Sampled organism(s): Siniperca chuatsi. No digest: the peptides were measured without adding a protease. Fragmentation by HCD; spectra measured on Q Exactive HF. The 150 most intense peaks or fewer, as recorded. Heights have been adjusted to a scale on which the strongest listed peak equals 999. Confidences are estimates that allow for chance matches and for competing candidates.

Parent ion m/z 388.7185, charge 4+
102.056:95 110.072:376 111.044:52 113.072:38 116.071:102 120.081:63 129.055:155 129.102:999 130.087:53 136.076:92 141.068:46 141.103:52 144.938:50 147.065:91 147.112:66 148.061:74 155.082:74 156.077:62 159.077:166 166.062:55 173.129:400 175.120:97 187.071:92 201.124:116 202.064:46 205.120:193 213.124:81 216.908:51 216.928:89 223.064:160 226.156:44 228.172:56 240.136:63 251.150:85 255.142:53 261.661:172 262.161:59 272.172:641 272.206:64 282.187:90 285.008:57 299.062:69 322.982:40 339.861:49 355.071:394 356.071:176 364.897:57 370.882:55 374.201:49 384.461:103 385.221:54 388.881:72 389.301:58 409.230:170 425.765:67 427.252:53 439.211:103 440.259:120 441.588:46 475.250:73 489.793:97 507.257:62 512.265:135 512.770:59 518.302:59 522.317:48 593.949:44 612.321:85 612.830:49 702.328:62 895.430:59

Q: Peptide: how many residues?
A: 13 amino acid residues.

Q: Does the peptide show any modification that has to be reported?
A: No, none to report.

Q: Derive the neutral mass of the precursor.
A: 1550.845 Da, calculated as (m/z − 1.00728) × 4.

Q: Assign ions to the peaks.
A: 175.120 (y1 +R), 272.172 (y2 +P), 409.230 (y3 +H), 205.120 (y3^2), 522.317 (y4 +I), 261.661 (y4^2), 895.430 (y7 +EED), 512.265 (y8^2 +K), 612.321 (y10^2 +TV), 475.250 (y12^3 +TV), 255.142 (y2-NH3), 439.211 (y7-H2O^2), 213.124 (b2-NH3), 385.221 (b7-NH3^2), 507.257 (b9-NH3^2), 384.461 (precursor-NH3^4), 102.056 (imm E), 110.072 (imm H), 262.161 (y4^2 M+1), 512.770 (y8^2 M+1)

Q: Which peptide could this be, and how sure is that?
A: {"KTVTVKEEDIHPR": "near certain, 99%"}

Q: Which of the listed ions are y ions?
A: y1, y2, y3, y4, y7, y8, y10 and y12.

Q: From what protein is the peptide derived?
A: Fast skeletal muscle myosin heavy chain isoform 2 (G0YU49), residues 68 to 80 (shared; other genes: 3).